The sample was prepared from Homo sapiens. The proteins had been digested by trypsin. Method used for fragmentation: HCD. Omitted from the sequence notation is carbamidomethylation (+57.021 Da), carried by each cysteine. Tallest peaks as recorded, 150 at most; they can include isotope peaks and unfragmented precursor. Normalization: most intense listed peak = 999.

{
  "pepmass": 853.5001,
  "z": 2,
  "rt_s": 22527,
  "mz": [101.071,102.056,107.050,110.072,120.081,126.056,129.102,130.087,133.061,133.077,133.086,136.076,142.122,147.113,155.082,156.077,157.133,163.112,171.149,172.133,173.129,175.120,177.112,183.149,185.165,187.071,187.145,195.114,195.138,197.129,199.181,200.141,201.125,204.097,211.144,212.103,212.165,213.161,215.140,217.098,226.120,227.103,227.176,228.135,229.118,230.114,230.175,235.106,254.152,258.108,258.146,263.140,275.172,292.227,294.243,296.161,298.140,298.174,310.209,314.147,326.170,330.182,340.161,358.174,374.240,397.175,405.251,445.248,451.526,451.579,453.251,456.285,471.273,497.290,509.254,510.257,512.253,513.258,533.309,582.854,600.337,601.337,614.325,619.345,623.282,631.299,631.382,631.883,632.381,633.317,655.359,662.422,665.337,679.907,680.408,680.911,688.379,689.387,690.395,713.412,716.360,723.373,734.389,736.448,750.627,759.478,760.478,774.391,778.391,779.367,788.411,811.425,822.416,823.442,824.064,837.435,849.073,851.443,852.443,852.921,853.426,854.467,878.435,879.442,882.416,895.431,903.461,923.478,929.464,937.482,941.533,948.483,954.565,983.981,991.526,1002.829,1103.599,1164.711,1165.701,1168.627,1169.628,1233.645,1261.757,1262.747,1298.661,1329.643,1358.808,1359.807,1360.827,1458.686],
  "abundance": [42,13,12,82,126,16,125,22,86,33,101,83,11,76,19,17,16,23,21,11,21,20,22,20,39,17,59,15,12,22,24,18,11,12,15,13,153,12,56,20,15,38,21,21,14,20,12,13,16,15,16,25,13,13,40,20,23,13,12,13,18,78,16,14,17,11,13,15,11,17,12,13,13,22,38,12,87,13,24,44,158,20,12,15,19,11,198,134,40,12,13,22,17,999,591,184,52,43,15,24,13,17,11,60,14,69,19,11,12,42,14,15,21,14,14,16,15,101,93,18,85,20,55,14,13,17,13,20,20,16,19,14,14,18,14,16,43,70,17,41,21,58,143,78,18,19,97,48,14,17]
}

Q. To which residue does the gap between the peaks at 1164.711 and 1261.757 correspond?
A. The residue matching the gap of 97.046 is proline (P), residue mass 97.053.

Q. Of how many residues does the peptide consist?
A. 15 residues.

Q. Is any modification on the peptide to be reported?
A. No reportable modification.

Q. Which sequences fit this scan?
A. FSLPPPLQLIPEVQK (99%)

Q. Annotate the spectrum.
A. 147.113 y(1); 275.172 y(2); 374.240 y(3); 600.337 y(5); 954.565 y(8); 1164.711 y(10); 582.854 y(10)++; 1261.757 y(11); 631.382 y(11)++; 1358.808 y(12); 679.907 y(12)++; 736.448 y(13)++; 235.106 b(2); 445.248 b(4); 129.102 y(1)-H2O; 130.087 y(1)-NH3; 258.146 y(2)-NH3; 217.098 b(2)-H2O; 330.182 b(3)-H2O; 173.129 SL-CO internal; 183.149 LP-CO internal; 195.114 PP internal; 199.181 LI-CO internal; 200.141 VQ-CO internal; 201.125 SL internal; 211.144 LP internal; 227.103 PE internal; 227.176 LI internal; 228.135 VQ internal; 229.118 EV internal; 298.174 SLP internal; 326.170 PEV internal; 405.251 LPPP internal; 533.309 PPPLQ internal; 662.422 PPLQLI internal; 101.071 immonium Q; 102.056 immonium E; 120.081 immonium F; 601.337 y(5) M+1; 631.883 y(11)++ M+1; 632.381 y(11)++ M+2; 680.408 y(12)++ M+1; 680.911 y(12)++ M+2; 1359.807 y(12) M+1

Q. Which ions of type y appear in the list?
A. y1, y2, y3, y5, y8, y10, y11, y12 and y13.